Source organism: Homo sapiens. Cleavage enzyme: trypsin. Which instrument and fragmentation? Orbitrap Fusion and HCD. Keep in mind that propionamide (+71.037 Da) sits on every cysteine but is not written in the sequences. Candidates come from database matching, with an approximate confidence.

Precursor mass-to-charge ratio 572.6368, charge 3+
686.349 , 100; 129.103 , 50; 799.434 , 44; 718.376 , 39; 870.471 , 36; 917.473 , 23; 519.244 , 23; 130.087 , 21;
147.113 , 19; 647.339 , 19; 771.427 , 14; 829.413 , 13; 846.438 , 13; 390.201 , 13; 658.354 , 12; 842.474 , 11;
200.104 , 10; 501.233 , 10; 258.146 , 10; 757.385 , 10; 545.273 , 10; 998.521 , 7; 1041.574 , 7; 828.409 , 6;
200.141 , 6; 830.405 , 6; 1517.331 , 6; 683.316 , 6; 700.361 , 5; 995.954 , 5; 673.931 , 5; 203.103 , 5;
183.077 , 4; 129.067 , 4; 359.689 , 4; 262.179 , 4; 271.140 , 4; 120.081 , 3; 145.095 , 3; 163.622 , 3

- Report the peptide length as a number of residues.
  Length: 15 residues.

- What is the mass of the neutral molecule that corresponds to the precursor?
  1714.889 Da, i.e. (m/z − 1.00728) × 3.

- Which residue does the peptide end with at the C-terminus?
  It is lysine (K).

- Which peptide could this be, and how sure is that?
  ASREEILAQAKENEK, near certain

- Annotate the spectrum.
  686.349 = b6; 129.103 = y1-H2O; 799.434 = b7; 718.376 = y6; 870.471 = b8; 917.473 = y8; 519.244 = y4; 130.087 = y1-NH3; 147.113 = y1; 647.339 = y5; 829.413 = y7-NH3; 846.438 = y7; 390.201 = y3; 658.354 = a6; 842.474 = a8; 200.104 = AQ internal; 501.233 = y4-H2O; 258.146 = y2-H2O; 200.141 = AK internal; 700.361 = y6-H2O; 359.689 = y6(2+); 271.140 = AQA internal

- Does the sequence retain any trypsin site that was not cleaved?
  The missed-cleavage count is 2, with no cut after R3 and K11.

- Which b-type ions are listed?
  b6, b7 and b8.

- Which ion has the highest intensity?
  The ion at m/z 686.349 is b6, corresponding to the first 6 residues (ASREEI), charge 1+.

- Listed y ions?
  y1, y3, y4, y5, y6, y7 and y8.